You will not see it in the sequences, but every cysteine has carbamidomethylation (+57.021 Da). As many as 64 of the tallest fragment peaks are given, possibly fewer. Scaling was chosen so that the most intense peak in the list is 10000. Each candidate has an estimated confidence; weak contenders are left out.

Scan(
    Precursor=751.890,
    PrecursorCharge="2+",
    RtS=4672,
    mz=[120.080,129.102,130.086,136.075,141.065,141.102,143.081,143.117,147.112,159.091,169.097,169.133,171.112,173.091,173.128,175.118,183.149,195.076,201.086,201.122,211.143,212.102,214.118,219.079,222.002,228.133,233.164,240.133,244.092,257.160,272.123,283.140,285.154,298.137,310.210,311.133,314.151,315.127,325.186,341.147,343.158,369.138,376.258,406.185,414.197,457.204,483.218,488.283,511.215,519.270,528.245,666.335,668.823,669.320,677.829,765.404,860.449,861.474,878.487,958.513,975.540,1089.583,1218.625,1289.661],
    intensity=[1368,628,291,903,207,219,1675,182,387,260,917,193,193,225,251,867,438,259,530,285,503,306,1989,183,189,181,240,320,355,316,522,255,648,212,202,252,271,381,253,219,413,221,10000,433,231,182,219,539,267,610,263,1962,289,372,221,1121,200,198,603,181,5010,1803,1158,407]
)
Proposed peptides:
- AAAAENPLVFLCAR (firm, 99%)
Modifications: only the fixed ones
Formula: C66H107N19O19S
Matched intensity: 56%
Cleavages seen: 11 of 13
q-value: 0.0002
Source protein: Protein Mis18-alpha (Mis18a, Q9CZJ6)
Protein positions: 45-58
Neutral mass: 1501.765 Da
Order taken from the database: C12-A13
Peak annotations:
mz,ion
120.08,Imm-F
143.08,b2
173.09,internal AE-28
175.12,y1
183.15,internal PL-28
201.09,internal AE
211.14,internal PL
212.10,internal NP
214.12,b3
244.09,internal EN
257.16,a4
272.12,internal AAE
285.15,b4
310.21,internal PLV
315.13,internal AEN
325.19,internal NPL
341.15,internal ENP
343.16,internal AAAE
406.19,y3
414.20,b5
511.22,b6-17
519.27,y4
666.34,y5
765.40,y6
878.49,y7
958.51,y8-17
975.54,y8
1089.58,y9
1218.63,y10
1289.66,y11

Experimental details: Organism: Mus musculus. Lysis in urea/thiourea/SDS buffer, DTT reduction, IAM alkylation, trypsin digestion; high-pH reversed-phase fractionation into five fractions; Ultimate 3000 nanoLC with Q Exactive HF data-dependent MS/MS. Digestion was done with trypsin. The instrument was Q Exactive HF, and the fragmentation method was HCD.